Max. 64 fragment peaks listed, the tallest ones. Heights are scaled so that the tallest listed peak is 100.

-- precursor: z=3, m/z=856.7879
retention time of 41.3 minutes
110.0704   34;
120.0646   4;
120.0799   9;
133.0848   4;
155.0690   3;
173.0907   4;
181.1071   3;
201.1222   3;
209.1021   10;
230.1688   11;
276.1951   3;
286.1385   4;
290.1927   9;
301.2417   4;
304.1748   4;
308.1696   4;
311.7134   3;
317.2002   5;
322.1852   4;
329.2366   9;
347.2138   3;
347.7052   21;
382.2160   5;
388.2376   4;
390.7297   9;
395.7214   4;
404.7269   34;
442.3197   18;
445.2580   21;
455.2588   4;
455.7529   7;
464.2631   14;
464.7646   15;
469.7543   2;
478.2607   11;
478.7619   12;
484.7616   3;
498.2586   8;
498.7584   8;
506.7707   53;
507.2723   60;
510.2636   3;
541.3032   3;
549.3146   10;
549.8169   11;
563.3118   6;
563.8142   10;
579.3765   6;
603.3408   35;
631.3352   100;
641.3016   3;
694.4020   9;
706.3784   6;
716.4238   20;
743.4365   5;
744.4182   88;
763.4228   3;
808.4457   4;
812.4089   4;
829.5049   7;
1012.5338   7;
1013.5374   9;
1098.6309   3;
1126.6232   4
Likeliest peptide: (tmt)-VIHDNFGIVEGLMTTVHAITAT
Match confidence: fairly confident
Also possible: -
Monoisotopic mass: 2567.3620 Da
Mass error: -7.9 ppm
Bond coverage: 9 of 21
Observed mass: 2567.342 Da
Order not shown by the fragments: V9-A21
Marked peaks: 120.0646 [y1] | 329.2366 [b1] | 442.3197 [b2] | 579.3765 [b3] | 290.1927 [b3 2+] | 694.4020 [b4] | 347.7052 [b4 2+] | 808.4457 [b5] | 404.7269 [b5 2+] | 478.2607 [b6 2+] | 1012.5338 [b7] | 506.7707 [b7 2+] | 563.3118 [b8 2+] | 173.0907 [y2-H2O] | 395.7214 [b5-H2O 2+] | 498.2586 [b7-NH3 2+] | 301.2417 [a1] | 286.1385 [internal VEG] | 308.1696 [internal VHA] | 322.1852 [internal HAI] | 110.0704 [immonium H] | 120.0799 [immonium F] | 230.1688 [intact tag] | 478.7619 [b6 2+ isotope] | 498.7584 [b7-NH3 2+ isotope] | 507.2723 [b7 2+ isotope]

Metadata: They suggest casein labelled with tandem mass tags (TMT) and measured in four runs, possibly as a method or standard test. Protein cleavage by trypsin. Tandem mass spectra were obtained by HCD.